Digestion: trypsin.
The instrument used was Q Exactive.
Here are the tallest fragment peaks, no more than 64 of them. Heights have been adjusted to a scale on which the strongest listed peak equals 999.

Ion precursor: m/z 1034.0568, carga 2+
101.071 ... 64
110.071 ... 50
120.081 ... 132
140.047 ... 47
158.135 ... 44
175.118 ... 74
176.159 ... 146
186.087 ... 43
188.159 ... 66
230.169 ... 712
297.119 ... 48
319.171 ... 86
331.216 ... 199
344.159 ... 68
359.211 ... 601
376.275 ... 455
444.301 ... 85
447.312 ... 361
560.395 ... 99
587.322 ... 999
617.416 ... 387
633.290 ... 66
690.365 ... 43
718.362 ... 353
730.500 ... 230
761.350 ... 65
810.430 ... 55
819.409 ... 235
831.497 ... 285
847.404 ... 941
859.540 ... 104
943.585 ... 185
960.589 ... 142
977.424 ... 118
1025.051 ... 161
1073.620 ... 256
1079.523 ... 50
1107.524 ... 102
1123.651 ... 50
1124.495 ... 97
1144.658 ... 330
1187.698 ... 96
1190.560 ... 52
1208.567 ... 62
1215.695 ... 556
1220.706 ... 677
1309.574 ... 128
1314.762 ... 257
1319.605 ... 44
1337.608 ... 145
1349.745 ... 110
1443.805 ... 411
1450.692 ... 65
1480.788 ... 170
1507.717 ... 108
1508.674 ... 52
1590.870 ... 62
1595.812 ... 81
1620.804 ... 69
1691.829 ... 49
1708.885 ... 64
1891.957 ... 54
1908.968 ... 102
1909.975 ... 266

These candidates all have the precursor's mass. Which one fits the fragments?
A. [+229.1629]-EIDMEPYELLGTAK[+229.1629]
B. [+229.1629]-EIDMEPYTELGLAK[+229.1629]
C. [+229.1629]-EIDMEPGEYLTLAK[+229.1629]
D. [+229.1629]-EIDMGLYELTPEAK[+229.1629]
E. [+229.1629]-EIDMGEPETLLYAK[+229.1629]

Candidate B. The b and y ion matches total 16 for A, 24 for B, 16 for C, 11 for D and 11 for E.

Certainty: 99%
Ions assigned:
| m/z | ion |
|---|---|
| 376.28 | y1 |
| 447.31 | y2 |
| 560.40 | y3 |
| 617.42 | y4 |
| 730.50 | y5 |
| 859.54 | y6 |
| 960.59 | y7 |
| 1123.65 | y8 |
| 1220.71 | y9 |
| 1349.75 | y10 |
| 1480.79 | y11 |
| 1595.81 | y12 |
| 1708.89 | y13 |
| 359.21 | b1 |
| 587.32 | b3 |
| 718.36 | b4 |
| 847.40 | b5 |
| 1107.52 | b7 |
| 1208.57 | b8 |
| 1337.61 | b9 |
| 1450.69 | b10 |
| 1507.72 | b11 |
| 1620.80 | b12 |
| 1691.83 | b13 |
| 1190.56 | b8-H2O |
| 1319.61 | b9-H2O |
| 331.22 | a1 |
| 444.30 | a2 |
| 690.37 | a4 |
| 819.41 | a5 |
| 1079.52 | a7 |
| 1025.05 | precursor-H2O++ |
| 230.17 | whole tag |